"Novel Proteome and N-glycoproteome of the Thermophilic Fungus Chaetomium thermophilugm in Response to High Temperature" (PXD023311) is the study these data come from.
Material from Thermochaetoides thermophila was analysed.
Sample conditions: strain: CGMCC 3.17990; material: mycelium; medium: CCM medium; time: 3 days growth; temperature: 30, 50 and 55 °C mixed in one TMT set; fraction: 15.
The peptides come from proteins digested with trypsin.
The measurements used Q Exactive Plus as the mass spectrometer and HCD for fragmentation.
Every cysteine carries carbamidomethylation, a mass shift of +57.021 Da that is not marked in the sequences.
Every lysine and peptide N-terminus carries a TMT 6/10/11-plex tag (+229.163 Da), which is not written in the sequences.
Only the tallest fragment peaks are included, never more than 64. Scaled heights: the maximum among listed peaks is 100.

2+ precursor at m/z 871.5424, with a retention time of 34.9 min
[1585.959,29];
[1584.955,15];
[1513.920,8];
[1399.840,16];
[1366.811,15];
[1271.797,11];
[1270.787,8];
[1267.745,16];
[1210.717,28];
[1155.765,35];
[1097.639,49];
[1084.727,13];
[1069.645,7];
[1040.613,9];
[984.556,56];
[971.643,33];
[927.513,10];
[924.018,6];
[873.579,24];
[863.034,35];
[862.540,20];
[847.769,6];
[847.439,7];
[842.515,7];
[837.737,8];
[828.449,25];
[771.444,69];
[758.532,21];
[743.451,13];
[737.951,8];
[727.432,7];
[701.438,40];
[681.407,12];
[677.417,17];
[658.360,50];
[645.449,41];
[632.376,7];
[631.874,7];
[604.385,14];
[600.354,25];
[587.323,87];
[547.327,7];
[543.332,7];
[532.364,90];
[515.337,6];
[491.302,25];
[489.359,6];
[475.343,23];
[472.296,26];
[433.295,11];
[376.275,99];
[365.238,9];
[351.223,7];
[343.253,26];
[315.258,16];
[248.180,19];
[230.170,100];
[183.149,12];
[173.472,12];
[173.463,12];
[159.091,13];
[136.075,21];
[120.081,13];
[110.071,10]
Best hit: LEDALVNLIGVK (high)
Modifications: only the fixed ones | Monoisotopic mass: 1741.0755 Da | Error: -3.0 ppm | Matched intensity: 68% | Protein: Deacetylase-like protein (CTHT_0019820, G0S364) | Protein's organism: Chaetomium thermophilum | Observed mass: 1741.070 Da | Residues whose order the peaks leave open: V6-N7
Peak annotations: 230.17: cleaved tag, 315.26: a1, 343.25: b1, 376.28: y1, 472.30: b2, 475.34: y2, 515.34: y3-NH3, 532.36: y3, 587.32: b3, 645.45: y4, 658.36: b4, 743.45: a5, 758.53: y5, 771.44: b5, 862.54: parent-H2O++, 863.03: parent-NH3++, 971.64: y7, 984.56: b7, 1069.65: a8, 1084.73: y8, 1097.64: b8, 1155.77: y9, 1210.72: b9, 1267.75: b10, 1270.79: y10, 1271.80: y10 M+1, 1366.81: b11, 1399.84: y11